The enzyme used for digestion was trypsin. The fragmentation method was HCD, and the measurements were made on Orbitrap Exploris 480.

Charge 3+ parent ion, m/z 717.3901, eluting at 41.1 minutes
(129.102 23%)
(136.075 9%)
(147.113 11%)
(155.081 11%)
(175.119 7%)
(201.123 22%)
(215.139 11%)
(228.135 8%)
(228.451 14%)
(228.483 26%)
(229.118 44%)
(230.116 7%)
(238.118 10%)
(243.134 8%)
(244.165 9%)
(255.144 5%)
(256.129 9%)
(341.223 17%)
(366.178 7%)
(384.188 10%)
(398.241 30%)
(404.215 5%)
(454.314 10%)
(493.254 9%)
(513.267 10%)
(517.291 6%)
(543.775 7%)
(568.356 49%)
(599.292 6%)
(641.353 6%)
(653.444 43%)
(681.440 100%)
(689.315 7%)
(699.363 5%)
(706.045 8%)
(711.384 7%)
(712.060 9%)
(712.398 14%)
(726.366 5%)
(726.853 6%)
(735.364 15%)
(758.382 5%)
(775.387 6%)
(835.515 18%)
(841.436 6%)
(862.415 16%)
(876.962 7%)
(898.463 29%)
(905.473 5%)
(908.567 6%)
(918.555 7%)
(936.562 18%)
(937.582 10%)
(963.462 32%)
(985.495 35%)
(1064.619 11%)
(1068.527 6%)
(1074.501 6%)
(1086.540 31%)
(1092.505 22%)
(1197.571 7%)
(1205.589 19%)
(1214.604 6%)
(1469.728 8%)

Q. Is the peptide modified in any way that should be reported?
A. None to report.

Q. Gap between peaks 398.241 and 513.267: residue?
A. That is a gap of 115.026, so it matches aspartate (D) (residue mass 115.027).

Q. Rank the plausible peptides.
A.
1. RALLNLPGTQTSGEAKDGPPK	confident, 99%

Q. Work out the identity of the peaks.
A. 681.440 [b6+]; 568.356 [b5+]; 653.444 [a6+]; 985.495 [y10+]; 1086.540 [y11+]; 398.241 [y4+]; 898.463 [y9+]; 129.102 [y1-H2O+]; 835.515 [b8+]; 936.562 [b9+]; 735.364 [y15++]; 712.398 [y7+]; 155.081 [internal PG]; 147.113 [y1+]; 1064.619 [b10+]; 513.267 [y5+]; 238.118 [internal PGT-H2O]; 454.314 [b4+]; 384.188 [internal PGTQ]; 244.165 [y2+]; 493.254 [y10++]; 256.129 [internal PGT]; 1469.728 [y15+]; 228.135 [internal LN]; 711.384 [precursor-H2O+++]; 230.116 [internal TQ]; 918.555 [b9-H2O+]; 1197.571 [y12-NH3+]; 543.775 [y11++]; 876.962 [b17++]; 726.853 [y15-NH3++]; 841.436 [y8+]; 599.292 [y12-NH3++]; 1214.604 [y12+]; 908.567 [a9+]; 1068.527 [y11-H2O+]; 905.473 [b18++]; 726.366 [y15-H2O++]

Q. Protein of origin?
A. Target of EGR1 protein 1 (TOE1, Q96GM8), residues 347 to 367.

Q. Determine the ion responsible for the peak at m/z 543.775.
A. The signal at m/z 543.775 corresponds to y11++, namely the last 11 residues (TSGEAKDGPPK), charge 2+.